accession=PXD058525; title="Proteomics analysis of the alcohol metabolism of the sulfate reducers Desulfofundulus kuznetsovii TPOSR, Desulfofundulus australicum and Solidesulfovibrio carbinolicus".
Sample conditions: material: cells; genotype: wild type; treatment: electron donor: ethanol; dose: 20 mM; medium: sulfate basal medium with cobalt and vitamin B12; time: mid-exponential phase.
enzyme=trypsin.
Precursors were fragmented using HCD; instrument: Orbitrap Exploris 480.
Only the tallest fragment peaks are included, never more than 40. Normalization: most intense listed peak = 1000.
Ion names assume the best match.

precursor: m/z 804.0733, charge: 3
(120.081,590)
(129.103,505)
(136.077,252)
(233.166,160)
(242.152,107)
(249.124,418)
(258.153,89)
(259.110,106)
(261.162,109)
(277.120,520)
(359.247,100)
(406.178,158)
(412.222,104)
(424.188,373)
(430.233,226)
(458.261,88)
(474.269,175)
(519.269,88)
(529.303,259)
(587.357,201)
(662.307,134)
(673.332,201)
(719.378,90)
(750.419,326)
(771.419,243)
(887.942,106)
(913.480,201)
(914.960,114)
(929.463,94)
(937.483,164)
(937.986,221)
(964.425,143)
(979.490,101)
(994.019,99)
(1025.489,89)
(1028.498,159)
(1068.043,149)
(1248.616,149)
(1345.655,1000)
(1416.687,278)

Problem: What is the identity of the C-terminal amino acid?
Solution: R = arginine.

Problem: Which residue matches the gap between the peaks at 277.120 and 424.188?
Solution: The residue matching the gap of 147.068 is phenylalanine (F), residue mass 147.068.

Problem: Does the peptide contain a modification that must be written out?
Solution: No modification to report.

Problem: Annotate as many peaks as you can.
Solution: imm(F) (120.081), imm(Y) (136.077), internal FI-28 (233.166), a2 (249.124), b2-18 (259.110), internal FI (261.162), b2 (277.120), y3 (359.247), b3-18 (406.178), b3 (424.188), internal TEKA (430.233), internal VTEK (458.261), y4 (474.269), b4-18 (519.269), y5 (587.357), y11(2+) (673.332), b6-18 (719.378), y6 (750.419), y15(2+) (887.942), y7 (913.480), y16(2+) (937.483), y16(2+) iso1 (937.986), y17(2+) (994.019), y8 (1028.498), y10 (1248.616), y11 (1345.655), y12 (1416.687)

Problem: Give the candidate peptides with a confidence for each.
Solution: EFFIVTEKAPGYDYYLDLAR [99%]

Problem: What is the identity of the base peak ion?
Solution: m/z 1345.655 = y11; the last 11 residues (PGYDYYLDLAR), charge 1+.